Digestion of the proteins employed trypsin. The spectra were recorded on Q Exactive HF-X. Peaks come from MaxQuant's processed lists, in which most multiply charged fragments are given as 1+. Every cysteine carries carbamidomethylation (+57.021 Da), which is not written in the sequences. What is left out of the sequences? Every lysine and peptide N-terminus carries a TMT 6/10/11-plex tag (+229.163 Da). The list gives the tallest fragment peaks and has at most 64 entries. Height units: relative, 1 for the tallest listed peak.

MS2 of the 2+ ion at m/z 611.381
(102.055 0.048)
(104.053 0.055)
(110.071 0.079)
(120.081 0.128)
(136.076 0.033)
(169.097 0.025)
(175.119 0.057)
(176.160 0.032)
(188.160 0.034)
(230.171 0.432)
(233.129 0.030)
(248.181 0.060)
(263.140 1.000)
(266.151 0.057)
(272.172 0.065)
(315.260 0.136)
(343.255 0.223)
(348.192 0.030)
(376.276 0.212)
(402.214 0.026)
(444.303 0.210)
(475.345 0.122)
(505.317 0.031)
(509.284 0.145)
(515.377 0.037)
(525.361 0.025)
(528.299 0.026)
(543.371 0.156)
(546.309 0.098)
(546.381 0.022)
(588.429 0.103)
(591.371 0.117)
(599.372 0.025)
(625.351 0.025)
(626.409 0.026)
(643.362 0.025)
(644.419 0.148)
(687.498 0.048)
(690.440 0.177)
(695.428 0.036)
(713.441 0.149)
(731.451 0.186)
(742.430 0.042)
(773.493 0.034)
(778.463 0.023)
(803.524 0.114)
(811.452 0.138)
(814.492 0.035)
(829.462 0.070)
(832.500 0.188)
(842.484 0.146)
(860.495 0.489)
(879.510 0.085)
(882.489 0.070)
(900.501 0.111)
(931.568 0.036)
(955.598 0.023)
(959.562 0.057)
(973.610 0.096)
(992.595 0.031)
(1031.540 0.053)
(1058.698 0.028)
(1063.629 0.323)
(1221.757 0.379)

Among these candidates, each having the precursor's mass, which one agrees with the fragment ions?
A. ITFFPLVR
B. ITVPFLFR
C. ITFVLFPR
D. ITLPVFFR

C.

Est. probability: 0.99
Matched peaks: y1 = 175.119; y2 = 272.172; y6 = 778.463; y7 = 879.510; b1 = 343.255; b2 = 444.303; b3 = 591.371; b4 = 690.440; b5 = 803.524; y3-NH3 = 402.214; a1 = 315.260; p = 1221.757; F immonium = 120.081; intact tag = 230.171